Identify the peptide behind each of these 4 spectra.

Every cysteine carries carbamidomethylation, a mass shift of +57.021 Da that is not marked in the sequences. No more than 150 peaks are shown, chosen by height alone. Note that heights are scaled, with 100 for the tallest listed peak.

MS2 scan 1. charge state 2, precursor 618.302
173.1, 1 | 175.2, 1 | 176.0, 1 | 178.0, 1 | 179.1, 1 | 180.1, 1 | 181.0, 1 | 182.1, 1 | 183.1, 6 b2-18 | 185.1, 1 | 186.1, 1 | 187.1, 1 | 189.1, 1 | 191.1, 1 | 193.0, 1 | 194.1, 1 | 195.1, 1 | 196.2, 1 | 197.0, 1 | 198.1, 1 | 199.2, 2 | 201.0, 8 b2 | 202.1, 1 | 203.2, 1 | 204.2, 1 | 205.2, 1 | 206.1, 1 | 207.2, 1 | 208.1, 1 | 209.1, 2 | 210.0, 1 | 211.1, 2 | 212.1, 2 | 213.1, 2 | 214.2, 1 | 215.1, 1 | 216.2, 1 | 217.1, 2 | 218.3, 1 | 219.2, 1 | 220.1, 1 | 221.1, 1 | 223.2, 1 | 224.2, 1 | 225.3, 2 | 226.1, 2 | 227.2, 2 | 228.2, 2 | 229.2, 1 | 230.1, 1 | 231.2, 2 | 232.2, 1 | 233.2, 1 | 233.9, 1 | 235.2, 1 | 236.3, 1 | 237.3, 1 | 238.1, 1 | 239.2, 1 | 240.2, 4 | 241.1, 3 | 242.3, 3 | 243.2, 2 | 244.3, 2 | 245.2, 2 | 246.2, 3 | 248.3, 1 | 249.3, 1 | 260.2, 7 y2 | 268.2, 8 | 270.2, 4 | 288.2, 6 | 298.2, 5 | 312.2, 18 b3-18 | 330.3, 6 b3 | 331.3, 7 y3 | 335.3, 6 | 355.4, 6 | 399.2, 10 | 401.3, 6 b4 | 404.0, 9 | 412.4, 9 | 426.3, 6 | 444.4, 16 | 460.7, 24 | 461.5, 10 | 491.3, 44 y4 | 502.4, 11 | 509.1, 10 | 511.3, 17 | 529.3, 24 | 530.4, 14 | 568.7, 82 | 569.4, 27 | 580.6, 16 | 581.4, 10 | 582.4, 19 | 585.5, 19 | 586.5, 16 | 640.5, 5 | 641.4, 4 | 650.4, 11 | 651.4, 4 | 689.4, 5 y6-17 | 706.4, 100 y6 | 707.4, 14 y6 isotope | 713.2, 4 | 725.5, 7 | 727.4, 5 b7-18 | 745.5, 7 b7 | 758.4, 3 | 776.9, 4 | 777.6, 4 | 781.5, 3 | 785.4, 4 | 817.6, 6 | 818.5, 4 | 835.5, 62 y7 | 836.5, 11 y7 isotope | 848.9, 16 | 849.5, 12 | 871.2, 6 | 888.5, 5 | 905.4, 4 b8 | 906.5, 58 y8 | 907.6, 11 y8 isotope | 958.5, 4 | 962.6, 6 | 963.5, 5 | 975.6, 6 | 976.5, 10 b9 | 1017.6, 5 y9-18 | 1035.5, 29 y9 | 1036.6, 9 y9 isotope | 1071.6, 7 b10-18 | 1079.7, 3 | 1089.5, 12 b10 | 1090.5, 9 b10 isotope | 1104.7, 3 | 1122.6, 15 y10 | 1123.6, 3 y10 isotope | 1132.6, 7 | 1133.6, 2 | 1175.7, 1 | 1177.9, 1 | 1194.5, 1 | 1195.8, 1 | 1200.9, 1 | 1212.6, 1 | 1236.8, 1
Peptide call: LSEAESQCALK
ID confidence: 99%
Matched intensity: 45%

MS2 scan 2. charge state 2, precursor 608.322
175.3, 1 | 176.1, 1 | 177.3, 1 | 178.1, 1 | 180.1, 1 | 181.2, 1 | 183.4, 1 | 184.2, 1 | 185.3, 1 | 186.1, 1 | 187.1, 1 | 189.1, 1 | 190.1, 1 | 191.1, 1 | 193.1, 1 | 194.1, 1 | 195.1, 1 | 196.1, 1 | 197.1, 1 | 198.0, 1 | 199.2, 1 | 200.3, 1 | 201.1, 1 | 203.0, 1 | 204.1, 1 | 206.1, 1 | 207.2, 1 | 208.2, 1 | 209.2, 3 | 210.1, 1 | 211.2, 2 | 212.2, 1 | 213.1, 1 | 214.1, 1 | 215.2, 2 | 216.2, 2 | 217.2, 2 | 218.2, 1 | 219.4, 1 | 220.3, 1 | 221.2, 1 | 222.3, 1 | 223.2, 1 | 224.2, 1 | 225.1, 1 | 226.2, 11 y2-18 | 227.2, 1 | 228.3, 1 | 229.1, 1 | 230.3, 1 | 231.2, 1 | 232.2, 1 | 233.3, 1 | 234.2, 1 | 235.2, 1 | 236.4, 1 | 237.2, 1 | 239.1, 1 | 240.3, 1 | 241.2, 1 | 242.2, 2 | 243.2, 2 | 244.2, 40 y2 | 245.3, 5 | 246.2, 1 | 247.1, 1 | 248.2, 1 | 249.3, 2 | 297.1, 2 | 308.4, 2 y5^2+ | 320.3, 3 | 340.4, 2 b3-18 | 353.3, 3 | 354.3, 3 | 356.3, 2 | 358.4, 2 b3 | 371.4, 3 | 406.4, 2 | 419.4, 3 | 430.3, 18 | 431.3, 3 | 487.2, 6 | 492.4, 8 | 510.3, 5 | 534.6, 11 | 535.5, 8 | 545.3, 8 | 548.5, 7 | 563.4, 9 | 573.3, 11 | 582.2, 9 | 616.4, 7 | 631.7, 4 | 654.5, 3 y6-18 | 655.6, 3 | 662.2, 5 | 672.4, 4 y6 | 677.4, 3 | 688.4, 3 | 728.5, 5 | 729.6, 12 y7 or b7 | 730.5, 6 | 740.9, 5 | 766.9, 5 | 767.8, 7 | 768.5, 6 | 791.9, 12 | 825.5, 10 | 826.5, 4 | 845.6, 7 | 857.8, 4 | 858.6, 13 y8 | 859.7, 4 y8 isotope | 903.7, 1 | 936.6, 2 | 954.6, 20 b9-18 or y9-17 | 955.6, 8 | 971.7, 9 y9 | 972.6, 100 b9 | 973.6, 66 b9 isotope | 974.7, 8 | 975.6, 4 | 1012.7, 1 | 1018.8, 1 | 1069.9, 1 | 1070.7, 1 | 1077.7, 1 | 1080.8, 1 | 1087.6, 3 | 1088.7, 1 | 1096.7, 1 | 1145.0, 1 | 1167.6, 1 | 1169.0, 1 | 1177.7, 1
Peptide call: FPIEGGQKDPK
ID confidence: 99%
Matched intensity: 49%

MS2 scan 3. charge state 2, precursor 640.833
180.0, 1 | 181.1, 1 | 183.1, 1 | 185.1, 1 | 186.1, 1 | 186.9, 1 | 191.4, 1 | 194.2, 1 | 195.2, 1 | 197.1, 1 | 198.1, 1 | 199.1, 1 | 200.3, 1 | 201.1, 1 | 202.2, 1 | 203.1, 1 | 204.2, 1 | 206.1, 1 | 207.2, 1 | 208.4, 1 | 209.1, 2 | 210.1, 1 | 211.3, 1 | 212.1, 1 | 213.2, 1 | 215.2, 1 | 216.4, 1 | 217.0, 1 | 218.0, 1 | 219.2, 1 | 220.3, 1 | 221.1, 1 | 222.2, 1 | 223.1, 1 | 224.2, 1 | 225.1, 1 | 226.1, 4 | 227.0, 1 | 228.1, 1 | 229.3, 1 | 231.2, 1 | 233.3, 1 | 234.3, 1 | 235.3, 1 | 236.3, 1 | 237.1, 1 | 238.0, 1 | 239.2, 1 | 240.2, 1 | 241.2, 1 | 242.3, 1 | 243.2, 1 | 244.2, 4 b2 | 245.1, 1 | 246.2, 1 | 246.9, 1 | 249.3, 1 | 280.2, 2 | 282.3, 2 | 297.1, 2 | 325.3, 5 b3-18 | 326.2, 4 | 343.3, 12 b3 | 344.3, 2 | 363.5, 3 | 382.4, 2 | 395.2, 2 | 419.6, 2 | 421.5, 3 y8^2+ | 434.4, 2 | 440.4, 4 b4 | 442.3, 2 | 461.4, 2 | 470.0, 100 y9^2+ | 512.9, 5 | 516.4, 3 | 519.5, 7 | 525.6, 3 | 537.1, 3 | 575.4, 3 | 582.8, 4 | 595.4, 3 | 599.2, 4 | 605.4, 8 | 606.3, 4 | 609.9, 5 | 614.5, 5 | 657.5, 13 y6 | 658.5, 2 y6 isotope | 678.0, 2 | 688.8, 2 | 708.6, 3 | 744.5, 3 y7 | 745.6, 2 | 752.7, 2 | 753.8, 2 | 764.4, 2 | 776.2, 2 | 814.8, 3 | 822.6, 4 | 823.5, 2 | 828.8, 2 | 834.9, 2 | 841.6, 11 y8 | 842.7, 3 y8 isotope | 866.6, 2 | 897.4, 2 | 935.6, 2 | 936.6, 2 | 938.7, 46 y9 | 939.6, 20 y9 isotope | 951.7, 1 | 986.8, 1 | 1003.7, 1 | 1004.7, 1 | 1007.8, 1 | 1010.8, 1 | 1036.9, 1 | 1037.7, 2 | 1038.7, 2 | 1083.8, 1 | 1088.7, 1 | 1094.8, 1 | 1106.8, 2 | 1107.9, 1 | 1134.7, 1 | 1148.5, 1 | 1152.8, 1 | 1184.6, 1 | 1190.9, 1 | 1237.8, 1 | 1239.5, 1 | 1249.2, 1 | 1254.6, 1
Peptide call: QDVPPSPSQVAR
ID confidence: 99%
Matched intensity: 58%

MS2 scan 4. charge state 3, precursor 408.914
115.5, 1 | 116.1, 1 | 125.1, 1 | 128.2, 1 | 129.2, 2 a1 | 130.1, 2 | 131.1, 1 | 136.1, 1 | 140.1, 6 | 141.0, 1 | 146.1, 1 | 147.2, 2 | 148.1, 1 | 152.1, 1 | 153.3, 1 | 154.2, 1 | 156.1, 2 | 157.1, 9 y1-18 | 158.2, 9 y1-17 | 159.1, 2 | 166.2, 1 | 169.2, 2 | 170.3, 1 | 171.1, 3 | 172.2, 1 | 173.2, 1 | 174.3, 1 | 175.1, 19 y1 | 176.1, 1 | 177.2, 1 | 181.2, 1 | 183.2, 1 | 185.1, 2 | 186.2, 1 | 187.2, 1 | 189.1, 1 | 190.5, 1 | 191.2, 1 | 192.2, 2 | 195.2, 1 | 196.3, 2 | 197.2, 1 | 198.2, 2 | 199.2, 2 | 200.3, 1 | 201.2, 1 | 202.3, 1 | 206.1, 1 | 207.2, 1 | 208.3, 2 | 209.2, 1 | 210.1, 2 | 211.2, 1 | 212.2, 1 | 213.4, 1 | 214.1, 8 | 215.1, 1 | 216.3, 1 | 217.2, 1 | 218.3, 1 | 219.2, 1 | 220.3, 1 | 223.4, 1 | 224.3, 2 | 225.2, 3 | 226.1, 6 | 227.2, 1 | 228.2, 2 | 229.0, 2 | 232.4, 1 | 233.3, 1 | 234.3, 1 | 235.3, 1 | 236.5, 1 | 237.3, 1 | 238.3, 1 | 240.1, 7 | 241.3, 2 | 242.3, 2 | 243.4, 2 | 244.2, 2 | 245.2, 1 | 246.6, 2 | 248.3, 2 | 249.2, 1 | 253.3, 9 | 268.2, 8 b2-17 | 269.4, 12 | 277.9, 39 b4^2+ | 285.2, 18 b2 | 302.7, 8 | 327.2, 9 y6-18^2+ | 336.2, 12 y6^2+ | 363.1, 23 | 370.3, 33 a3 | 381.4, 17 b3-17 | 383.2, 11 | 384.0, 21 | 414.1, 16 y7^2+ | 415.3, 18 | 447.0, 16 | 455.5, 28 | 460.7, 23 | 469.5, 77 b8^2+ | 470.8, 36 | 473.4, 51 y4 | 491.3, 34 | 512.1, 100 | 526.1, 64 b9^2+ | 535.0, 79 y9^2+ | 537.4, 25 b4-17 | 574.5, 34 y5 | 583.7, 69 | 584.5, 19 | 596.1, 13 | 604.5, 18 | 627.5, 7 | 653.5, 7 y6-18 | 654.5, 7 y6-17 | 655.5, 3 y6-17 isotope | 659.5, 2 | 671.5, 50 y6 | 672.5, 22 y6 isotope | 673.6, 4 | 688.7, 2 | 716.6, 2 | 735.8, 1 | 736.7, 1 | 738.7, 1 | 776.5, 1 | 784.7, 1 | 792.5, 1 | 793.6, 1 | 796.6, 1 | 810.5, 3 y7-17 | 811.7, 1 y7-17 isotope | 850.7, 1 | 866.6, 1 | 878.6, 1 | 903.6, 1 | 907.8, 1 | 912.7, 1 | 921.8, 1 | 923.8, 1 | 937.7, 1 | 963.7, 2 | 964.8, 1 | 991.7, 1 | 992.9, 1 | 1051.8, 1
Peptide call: RQLRPTGQLR
ID confidence: 99%
Matched intensity: 50%

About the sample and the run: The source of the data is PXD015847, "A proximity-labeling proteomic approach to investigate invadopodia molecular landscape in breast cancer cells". Sampled organism(s): Homo sapiens. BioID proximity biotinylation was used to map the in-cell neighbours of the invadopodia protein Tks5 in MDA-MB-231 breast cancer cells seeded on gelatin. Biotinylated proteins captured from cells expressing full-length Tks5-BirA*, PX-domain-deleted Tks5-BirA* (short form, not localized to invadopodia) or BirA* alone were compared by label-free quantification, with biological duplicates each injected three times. Proteolysis was carried out with trypsin. Measurements were performed with LTQ Orbitrap Velos as the instrument. Fragment tolerance: 0.5 m/z.